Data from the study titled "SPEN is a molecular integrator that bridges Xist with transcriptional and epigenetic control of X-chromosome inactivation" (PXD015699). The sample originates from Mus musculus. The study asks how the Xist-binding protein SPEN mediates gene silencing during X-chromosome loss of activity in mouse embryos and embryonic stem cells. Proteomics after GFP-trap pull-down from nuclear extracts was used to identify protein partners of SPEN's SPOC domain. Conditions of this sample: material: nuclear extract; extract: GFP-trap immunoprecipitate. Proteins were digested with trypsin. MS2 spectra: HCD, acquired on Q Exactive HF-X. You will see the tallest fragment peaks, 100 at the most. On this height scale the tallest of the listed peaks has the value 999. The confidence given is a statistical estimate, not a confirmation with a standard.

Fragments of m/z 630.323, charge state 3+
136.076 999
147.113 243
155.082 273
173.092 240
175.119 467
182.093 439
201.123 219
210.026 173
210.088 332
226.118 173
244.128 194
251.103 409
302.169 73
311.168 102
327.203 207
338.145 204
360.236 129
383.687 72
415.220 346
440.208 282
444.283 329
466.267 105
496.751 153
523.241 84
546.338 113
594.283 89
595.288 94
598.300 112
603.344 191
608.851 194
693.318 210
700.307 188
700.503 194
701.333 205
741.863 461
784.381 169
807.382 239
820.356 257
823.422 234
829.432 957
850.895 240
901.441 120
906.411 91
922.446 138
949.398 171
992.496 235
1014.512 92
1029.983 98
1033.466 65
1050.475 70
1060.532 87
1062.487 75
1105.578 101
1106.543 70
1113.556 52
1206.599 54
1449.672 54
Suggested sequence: KDPVNETLYPEHYRK
Posterior probability: 90%
Elemental formula: C85H129N23O26
Monoisotopic mass: 1887.9479 Da
Bonds covered: 6 of 14
Protein match: DNA (cytosine-5)-methyltransferase 1 (Dnmt1, P13864)
Species: Mus musculus
Precursor neutral mass: 1887.947 Da
Assignments: 136.076 -> Y immonium | 147.113 -> y1 | 226.118 -> b2-H2O | 244.128 -> b2 | 302.169 -> y4 2+ | 383.687 -> b7-H2O 2+ | 415.220 -> y6 2+ | 496.751 -> y7 2+ | 784.381 -> b7 | 823.422 -> y13 2+ | 829.432 -> y6 | 992.496 -> y7 | 1060.532 -> b9 | 1105.578 -> y8